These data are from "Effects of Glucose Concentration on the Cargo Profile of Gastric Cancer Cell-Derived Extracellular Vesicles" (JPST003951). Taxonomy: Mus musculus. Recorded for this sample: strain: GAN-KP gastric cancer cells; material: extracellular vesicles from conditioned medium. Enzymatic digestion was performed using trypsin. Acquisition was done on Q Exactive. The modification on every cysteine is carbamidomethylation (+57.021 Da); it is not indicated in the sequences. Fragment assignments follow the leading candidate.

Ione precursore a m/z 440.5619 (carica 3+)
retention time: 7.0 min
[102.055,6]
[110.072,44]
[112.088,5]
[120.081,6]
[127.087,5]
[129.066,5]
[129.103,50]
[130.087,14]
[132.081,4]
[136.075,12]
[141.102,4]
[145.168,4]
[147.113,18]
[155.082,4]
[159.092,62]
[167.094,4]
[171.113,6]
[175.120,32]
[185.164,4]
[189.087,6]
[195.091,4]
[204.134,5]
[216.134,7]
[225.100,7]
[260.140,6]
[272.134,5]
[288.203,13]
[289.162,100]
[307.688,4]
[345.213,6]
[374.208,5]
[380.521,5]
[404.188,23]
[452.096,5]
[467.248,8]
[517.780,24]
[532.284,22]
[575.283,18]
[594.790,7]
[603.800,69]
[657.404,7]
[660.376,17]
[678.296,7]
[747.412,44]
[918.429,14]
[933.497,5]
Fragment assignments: 112.088 = immonium R-NH3, 159.092 = immonium W, 171.113 = b(2), 175.120 = y(1), 216.134 = int(SK), 272.134 = y(2)-NH3, 289.162 = y(2), 374.208 = y(6)^2, 404.188 = y(3), 467.248 = y(7)^2, 517.780 = y(8)^2, 532.284 = y(4), 575.283 = y(9)^2, 594.790 = y(10)-H2O^2, 603.800 = y(10)^2, 660.376 = y(5), 747.412 = y(6), 933.497 = y(7)
Rank 1: IGDTWSKKDNR [very strong, 99%]
Mass error: +0.7 ppm; Share of listed intensity explained: 63%; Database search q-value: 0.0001; Protein match: Fibronectin (Fn1, P11276); Protein positions: 243-253; Observed mass: 1318.664 Da; Stretches of unproven order: none